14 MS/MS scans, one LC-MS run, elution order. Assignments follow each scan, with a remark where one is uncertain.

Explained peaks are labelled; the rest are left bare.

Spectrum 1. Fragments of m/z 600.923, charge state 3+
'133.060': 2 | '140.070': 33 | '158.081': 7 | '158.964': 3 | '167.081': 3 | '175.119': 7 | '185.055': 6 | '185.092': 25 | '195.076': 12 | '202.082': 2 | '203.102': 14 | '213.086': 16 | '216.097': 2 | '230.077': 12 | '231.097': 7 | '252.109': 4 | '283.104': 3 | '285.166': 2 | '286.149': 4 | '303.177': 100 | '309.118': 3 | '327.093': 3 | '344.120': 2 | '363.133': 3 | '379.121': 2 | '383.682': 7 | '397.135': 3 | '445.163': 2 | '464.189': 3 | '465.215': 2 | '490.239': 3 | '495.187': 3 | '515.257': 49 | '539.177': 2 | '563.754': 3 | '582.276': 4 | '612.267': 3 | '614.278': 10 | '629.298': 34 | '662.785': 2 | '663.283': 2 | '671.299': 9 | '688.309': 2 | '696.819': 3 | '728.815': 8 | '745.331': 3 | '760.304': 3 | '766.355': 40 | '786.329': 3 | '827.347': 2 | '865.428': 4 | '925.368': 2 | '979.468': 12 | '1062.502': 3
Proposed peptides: no confident match
Measured neutral mass: 1799.747 Da

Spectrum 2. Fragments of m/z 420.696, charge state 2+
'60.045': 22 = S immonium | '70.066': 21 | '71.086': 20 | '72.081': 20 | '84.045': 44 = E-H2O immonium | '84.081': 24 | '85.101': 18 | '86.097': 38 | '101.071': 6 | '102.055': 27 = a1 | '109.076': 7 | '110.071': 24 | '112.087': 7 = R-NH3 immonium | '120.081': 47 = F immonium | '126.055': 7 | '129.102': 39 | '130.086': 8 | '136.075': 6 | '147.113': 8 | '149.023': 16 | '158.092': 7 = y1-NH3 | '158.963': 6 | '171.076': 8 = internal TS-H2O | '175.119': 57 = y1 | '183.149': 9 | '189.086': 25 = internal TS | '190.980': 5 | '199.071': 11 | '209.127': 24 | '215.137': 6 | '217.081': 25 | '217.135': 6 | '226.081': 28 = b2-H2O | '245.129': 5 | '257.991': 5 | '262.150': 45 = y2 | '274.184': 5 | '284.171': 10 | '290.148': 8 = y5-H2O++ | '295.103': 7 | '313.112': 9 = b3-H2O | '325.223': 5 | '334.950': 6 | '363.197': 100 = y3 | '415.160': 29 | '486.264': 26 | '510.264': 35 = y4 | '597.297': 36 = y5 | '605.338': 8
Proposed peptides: {"ENSFTSR": 0.95}
Calculated mass: 839.3773 Da
Intensity explained: 52%
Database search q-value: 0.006
Measured neutral mass: 839.377 Da

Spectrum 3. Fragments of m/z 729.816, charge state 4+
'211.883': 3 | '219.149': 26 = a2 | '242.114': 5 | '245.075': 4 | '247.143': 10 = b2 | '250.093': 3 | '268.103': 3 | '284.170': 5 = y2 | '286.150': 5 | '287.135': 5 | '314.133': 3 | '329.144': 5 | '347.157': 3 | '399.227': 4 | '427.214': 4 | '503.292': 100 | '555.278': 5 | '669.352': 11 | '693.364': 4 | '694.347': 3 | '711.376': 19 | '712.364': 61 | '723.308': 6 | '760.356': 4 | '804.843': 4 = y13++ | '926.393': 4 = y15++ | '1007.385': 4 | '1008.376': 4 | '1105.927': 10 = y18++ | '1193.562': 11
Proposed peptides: {"VFSTSAIDEDNENEHQDDTEDQIHK": 0.60}
Measured neutral mass: 2915.235 Da

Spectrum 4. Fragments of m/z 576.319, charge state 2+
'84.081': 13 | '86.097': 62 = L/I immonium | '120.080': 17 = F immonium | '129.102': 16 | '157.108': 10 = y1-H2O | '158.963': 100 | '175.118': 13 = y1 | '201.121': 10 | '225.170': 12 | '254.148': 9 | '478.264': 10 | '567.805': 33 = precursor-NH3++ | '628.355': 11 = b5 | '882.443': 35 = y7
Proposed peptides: {"RLPFNFTTR": 0.85}
Calculated mass: 1150.6247 Da
Intensity explained: 51%
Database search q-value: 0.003
Measured neutral mass: 1150.623 Da

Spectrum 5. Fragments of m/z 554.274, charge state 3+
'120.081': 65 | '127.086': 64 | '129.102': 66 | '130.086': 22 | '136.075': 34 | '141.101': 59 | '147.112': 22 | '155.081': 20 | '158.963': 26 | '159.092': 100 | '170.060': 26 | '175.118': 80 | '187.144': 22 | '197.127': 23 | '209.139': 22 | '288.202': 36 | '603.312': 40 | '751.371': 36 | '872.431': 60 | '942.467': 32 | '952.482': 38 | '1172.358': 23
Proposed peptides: no confident match
Measured neutral mass: 1659.800 Da

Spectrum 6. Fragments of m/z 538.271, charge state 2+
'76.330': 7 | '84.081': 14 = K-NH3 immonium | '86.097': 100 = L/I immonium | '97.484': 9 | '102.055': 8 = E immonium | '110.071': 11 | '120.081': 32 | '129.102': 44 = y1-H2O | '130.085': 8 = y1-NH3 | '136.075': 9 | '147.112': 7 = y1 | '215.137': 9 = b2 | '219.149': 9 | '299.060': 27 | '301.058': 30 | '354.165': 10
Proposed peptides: {"TLGDEERQK": 0.30}
Measured neutral mass: 1074.527 Da

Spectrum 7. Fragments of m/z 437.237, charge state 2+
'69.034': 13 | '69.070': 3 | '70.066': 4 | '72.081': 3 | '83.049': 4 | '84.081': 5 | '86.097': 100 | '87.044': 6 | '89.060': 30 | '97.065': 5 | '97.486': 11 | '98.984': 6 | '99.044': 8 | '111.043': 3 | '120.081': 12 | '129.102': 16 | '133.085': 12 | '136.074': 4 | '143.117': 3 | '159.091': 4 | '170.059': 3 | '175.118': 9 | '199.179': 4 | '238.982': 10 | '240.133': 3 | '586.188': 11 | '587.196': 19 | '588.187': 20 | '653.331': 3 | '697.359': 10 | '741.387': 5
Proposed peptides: none found
Measured neutral mass: 872.459 Da

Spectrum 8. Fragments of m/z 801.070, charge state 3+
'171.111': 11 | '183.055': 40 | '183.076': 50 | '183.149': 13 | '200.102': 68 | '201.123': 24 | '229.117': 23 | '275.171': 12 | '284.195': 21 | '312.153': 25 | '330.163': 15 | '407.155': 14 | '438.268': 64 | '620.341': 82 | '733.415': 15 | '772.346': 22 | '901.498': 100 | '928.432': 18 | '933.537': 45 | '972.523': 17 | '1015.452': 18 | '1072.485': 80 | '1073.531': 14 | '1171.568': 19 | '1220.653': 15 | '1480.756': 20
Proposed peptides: no peptide assigned
Measured neutral mass: 2400.188 Da

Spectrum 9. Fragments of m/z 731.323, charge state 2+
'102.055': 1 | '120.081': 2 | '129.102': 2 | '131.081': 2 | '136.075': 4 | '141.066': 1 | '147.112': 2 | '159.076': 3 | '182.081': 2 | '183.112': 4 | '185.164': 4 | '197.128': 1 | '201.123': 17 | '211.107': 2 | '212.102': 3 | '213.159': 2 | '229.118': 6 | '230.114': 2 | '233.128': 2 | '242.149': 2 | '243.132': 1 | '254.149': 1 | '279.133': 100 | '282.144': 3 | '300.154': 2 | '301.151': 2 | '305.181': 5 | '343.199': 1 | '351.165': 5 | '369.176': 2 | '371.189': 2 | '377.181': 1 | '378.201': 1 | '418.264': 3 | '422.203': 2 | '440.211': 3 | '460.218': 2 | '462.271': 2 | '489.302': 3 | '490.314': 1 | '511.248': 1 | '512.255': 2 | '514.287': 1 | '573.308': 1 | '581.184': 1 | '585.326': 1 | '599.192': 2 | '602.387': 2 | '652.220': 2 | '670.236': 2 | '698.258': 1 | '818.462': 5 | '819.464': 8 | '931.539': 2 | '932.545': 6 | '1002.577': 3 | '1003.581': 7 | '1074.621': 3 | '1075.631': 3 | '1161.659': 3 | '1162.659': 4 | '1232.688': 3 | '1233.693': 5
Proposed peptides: no reliable match
Measured neutral mass: 1460.631 Da
Some peaks fit a peptide that may have been co-isolated: EVASAALSELALGTK [z=2] - y1 147.112, b2 229.118, b3 300.154, y3 305.181, y4 418.264, y5 489.302, y6 602.387, y8 818.462, y10 1002.577

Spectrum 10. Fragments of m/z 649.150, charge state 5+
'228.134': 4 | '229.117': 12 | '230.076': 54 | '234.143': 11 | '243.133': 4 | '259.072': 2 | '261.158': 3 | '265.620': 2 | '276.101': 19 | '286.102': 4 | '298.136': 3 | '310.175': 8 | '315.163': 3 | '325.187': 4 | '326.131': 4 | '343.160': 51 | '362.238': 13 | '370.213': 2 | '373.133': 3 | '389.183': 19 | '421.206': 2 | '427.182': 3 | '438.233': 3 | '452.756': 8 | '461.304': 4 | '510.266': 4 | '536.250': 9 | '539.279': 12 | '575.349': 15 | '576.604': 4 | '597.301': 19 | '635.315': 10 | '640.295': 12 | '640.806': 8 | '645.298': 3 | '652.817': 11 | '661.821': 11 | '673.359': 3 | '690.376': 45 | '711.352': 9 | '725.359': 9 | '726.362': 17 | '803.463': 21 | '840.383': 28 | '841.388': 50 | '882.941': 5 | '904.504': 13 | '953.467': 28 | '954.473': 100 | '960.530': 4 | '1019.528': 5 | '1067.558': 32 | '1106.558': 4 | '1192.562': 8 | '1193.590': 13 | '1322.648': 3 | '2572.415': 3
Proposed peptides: no peptide assigned
Measured neutral mass: 3240.714 Da

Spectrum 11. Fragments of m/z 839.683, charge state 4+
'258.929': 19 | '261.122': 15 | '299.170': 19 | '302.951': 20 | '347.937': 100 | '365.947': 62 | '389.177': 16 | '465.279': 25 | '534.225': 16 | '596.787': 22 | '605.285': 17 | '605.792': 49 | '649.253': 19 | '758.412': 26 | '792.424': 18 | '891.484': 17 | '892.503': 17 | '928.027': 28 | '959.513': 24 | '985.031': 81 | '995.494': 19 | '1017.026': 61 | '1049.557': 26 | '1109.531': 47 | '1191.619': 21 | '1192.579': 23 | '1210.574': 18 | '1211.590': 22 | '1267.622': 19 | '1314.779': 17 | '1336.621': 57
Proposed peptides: unassigned
Measured neutral mass: 3354.703 Da

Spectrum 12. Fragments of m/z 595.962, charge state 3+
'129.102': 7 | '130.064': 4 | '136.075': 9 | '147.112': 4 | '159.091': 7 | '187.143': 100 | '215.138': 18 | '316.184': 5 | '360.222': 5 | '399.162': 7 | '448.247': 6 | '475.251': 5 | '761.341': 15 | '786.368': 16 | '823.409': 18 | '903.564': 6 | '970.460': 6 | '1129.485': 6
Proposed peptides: not identified
Measured neutral mass: 1784.864 Da

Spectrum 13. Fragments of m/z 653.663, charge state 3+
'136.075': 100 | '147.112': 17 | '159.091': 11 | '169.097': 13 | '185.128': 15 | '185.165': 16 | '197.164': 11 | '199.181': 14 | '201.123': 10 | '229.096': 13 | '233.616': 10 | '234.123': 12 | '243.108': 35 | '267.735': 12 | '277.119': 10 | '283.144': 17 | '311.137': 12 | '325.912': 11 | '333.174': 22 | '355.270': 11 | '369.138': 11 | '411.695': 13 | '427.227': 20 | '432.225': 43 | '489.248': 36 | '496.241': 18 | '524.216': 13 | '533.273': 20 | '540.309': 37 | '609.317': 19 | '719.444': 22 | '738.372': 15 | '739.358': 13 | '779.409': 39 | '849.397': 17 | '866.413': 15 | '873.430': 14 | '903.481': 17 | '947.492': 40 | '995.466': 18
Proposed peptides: no reliable match
Measured neutral mass: 1957.967 Da

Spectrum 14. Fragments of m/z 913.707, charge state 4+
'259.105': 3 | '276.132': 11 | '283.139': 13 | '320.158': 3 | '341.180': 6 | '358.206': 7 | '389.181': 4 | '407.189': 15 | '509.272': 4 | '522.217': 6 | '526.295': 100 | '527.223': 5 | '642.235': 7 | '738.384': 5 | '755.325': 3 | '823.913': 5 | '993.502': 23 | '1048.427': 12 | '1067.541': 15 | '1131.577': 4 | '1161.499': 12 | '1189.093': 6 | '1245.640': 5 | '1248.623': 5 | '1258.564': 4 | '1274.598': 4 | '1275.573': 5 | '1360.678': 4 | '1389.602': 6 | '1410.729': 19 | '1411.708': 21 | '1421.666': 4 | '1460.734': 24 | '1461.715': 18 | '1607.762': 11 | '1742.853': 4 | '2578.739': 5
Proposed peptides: no confident match
Measured neutral mass: 3650.799 Da

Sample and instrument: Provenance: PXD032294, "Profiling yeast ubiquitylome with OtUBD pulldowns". The sample is from Saccharomyces cerevisiae. Conditions of this sample: material: whole cell lysate, affinity pulldown eluate; medium: YPD; time: mid-exponential phase. The proteins underwent trypsin digestion. Acquired on Q Exactive.